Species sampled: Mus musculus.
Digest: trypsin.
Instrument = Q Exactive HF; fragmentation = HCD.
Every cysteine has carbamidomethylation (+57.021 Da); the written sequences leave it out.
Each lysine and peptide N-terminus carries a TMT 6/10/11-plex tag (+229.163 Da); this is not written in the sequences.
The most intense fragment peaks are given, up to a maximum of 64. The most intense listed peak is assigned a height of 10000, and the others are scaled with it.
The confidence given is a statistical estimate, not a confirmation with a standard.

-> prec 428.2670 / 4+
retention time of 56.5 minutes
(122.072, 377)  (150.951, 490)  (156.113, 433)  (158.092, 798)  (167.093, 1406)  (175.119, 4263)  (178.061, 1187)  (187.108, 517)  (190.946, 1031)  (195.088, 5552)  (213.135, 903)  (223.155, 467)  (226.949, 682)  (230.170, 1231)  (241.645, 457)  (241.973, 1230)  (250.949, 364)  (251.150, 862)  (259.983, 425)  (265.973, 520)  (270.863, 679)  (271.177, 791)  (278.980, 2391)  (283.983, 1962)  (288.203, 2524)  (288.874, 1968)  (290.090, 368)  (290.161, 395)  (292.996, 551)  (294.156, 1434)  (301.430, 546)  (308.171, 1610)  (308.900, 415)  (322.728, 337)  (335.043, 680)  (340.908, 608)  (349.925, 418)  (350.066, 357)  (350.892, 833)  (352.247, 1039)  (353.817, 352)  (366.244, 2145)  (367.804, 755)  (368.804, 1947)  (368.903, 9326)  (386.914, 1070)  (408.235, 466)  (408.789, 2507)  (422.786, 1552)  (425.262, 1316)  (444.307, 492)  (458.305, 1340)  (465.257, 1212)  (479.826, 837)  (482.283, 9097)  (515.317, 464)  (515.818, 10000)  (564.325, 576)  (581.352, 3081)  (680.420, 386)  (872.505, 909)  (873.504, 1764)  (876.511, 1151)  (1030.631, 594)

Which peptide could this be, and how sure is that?
#1 KGSLADVVGHLR 99%

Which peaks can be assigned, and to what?
515.818 [b6++] | 482.283 [y4+] | 195.088 [internal-GH] | 175.119 [y1+] | 581.352 [y5+] | 288.203 [y2+] | 366.244 [b3++] | 308.171 [internal-GHL] | 422.786 [b4++] | 294.156 [internal-VGH] | 167.093 [internal-GH-CO] | 458.305 [b5++] | 425.262 [y3+] | 230.170 [cleaved tag] | 465.257 [y4-NH3+] | 213.135 [y3++] | 251.150 [internal-HL] | 158.092 [y1-NH3+] | 271.177 [y2-NH3+] | 1030.631 [b6+] | 564.325 [y5-NH3+] | 223.155 [internal-HL-CO] | 408.235 [y3-NH3+] | 241.645 [y4++] | 680.420 [y6+] | 322.728 [b2++]

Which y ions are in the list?
y1, y2, y3, y4, y5 and y6.

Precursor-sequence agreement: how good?
The expected m/z is 428.2661, making the error +2.0 ppm.

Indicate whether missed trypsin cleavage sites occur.
1, located after K1.

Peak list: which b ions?
b2, b3, b4, b5 and b6.